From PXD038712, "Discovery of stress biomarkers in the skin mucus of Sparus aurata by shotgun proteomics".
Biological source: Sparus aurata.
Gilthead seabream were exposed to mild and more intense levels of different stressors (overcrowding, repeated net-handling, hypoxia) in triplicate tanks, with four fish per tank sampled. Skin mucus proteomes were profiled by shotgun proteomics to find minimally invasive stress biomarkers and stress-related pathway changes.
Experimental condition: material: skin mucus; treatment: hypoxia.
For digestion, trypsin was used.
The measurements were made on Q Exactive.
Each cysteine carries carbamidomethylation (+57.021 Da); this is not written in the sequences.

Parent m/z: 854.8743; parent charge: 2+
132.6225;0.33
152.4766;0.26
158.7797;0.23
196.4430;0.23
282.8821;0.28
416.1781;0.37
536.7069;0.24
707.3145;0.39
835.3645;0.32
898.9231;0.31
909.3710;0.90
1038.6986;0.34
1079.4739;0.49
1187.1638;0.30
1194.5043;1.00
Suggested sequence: VSDGGVDGISDVCGSER
Chance of being right: 0.90
Modifications: only the fixed ones | Elemental formula: C66H109N21O30S | Theoretical neutral mass: 1707.7370 Da | Source protein: Optineurin (OPTN, A0A671XLP5) | Protein positions: 163-179 | Species: Sparus aurata | Measured neutral mass: 1707.734 Da | Order not fixed by the main ion series: V1-G5, G8-I9, S10-D11, V12-R17
Labelled peaks:
m/z 416.1781: b5
m/z 707.3145: y6
m/z 909.3710: y8
m/z 1079.4739: y10
m/z 1194.5043: y11